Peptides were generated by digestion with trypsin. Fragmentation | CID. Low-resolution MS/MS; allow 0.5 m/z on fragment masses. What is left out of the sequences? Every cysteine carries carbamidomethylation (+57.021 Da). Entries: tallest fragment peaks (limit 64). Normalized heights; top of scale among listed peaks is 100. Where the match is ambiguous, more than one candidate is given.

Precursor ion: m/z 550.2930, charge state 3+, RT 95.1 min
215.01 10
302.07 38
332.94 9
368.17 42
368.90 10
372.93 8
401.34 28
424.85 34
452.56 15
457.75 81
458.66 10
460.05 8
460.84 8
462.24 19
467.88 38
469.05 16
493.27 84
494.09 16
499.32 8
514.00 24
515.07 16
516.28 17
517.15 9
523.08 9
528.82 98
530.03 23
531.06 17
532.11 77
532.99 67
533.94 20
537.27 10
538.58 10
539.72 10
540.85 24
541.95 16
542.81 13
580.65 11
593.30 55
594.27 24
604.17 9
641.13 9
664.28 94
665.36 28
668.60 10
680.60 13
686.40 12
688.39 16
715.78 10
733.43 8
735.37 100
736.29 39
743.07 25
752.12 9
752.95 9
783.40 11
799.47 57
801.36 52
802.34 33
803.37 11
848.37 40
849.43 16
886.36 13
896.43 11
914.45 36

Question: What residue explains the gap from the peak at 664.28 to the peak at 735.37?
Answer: The gap comes to 71.09. The residue that fits is alanine (A), residue mass 71.04.

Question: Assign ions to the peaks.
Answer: 368.17 y7^2, 401.34 b7^2, 424.85 y8^2, 457.75 b8^2, 462.24 y4, 493.27 b9^2, 528.82 b10^2, 593.30 y5, 664.28 y6, 665.36 y6 isotope, 668.60 y12^2, 735.37 y7, 736.29 y7 isotope, 752.12 b14^2, 783.40 b7-H2O, 801.36 b7, 802.34 b7 isotope, 848.37 y8, 849.43 y8 isotope, 896.43 b8-H2O, 914.45 b8

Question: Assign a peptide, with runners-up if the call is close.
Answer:
  ISLMNEILAAMDTVK (99%)